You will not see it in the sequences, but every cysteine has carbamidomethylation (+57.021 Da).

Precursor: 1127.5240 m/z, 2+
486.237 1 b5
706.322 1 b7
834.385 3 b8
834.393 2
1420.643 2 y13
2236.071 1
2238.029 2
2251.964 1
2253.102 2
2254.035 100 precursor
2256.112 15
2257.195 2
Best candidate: MPSAVGYQPTLASEMGAMQER (prob. 60%); or another sequence or form (prob. 40%)
Measured neutral mass: 2253.033 Da

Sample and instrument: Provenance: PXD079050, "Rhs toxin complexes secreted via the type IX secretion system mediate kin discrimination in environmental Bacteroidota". This one is from Chryseobacterium nematophagum. Experimental condition: material: culture supernatant (secreted proteins); genotype: wild type; time: overnight culture; extract: TCA precipitation. Digestion protease: trypsin. What were the spectra measured on? timsTOF HT.